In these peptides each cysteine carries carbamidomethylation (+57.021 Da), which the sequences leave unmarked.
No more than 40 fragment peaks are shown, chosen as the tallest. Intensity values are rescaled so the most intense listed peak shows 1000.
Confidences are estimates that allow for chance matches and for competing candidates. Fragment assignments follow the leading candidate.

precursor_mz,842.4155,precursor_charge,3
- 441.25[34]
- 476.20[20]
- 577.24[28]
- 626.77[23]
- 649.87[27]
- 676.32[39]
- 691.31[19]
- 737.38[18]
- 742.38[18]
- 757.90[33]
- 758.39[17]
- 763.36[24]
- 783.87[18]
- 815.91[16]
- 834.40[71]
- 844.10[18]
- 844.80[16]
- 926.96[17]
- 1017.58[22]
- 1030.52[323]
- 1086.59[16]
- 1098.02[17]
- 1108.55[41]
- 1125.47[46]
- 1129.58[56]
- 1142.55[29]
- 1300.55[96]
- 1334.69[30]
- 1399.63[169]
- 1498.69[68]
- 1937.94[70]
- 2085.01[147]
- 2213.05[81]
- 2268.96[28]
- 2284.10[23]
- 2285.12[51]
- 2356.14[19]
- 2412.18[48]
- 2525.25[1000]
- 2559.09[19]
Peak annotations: {"b5": 441.25, "y19-H2O^2": 1098.02, "y20^2": 1142.55, "y12": 1334.69, "b13-H2O": 1399.63, "y17": 1937.94, "y18": 2085.01, "y19": 2213.05, "y20": 2284.10, "y20 13C": 2285.12, "y22": 2412.18, "precursor": 2525.25}
Proposed sequence: IGAAQFSDTYHPEFPLGTFIGEK
Estimated confidence: 90%
Runners-up: none
Mods: none
Calculated mass: 2524.2274 Da
Share of listed intensity explained: 59%
Bonds covered: 6 of 22
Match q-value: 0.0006
Taxon: Homo sapiens
Order not fixed by the main ion series: G2-A3, S7-H11, P12-K23

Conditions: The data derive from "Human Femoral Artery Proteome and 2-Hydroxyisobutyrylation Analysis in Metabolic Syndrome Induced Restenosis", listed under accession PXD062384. Biological source: Homo sapiens. Proteins were proteolysed with trypsin. Instrument for these spectra: timsTOF Pro. The peak lists were processed by MaxQuant, which moves fragments of known charge to their 1+ m/z.